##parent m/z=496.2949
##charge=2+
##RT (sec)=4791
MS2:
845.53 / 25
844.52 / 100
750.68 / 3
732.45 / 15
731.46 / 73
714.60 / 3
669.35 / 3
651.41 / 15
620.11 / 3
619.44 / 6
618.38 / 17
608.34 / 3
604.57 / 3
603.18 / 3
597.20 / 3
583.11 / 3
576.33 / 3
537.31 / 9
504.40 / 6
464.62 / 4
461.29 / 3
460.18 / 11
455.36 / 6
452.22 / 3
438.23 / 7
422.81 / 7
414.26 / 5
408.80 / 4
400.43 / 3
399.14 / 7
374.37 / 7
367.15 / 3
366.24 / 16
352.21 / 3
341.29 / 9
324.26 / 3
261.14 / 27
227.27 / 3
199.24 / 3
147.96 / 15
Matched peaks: 147.96 = y1 | 261.14 = y2 | 324.26 = b3-NH3 | 341.29 = b3 | 366.24 = b6++ | 374.37 = y3 | 438.23 = b4-NH3 | 455.36 = b4 | 537.31 = y4 | 618.38 = b5 | 619.44 = b5 isotope | 651.41 = y5 | 731.46 = b6 | 844.52 = b7
Peptide matches:
1. KIVNYLLE 0.99
Modifications: none
Molecular formula: C47H78N10O13
Calculated mass: 990.5750 Da
Precursor mass error: +0.3 ppm
Bond coverage: 5 of 7
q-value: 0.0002
Protein match: Adenylyl-sulfate kinase (met14, Q9P7G9)
Protein positions: 188-195
Neutral mass: 990.575 Da

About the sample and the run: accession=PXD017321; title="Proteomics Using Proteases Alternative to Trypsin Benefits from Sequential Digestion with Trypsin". The sample comes from Schizosaccharomyces pombe OY26. Sample details: strain: oy26; material: whole cell lysate; extract: in-gel digest with GluC. Digest: Glu-C. Instrument: LTQ Orbitrap Elite; fragmentation: CID. Fragment tolerance: 0.5 m/z.